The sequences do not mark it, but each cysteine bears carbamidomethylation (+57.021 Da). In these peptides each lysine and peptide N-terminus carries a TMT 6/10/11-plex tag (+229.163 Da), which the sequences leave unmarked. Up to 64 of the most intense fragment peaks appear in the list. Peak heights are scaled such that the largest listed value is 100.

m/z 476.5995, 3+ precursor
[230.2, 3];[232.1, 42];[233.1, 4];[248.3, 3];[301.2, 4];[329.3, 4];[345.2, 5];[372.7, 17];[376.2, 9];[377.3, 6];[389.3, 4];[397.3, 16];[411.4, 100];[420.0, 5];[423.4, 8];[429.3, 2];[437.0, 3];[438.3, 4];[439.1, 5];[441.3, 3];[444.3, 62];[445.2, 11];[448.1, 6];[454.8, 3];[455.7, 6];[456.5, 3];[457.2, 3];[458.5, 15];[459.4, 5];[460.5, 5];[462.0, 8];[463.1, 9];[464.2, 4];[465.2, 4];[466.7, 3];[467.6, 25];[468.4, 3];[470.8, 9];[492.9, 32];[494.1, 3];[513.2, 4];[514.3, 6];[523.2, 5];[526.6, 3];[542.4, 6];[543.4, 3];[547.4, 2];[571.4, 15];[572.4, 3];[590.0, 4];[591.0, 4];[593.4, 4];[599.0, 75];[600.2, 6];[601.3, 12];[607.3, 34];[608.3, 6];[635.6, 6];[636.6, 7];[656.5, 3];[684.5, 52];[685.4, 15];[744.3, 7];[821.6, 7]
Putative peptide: N[Deamidated]LLLHYPDGR
Confidence in the match: 0.99
PTMs: deamidation on N1
Elemental formula: C62[13C]4H103N16[15N]O18
Calculated monoisotopic mass: 1426.7772 Da
Intensity explained: 67%
Protein match: Isoform 2 of Sarcalumenin (Srl, Q7TQ48-1)
Species: Mus musculus
Stretches of unproven order: P7-D8, G9-R10
Assignments: {"y2": 232.1, "b1": 345.2, "y6(2+)": 372.7, "b5(2+)": 411.4, "y7(2+)": 429.3, "b2-NH3": 441.3, "y4": 444.3, "y4 isotope": 445.2, "parent-H2O(3+)": 470.8, "b6(2+)": 492.9, "y9(2+)": 542.4, "b3": 571.4, "b3 isotope": 572.4, "b8(2+)": 599.0, "y5": 607.3, "y5 isotope": 608.3, "b4": 684.5, "b4 isotope": 685.4, "y6": 744.3, "b5": 821.6}

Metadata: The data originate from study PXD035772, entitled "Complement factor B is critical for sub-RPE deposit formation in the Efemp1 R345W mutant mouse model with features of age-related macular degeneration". Sample origin: Mus musculus. The peptides come from proteins digested with trypsin. The mass spectrometer used was Orbitrap Fusion Lumos, with CID as the fragmentation method. Fragment m/z values are accurate only to about 0.5.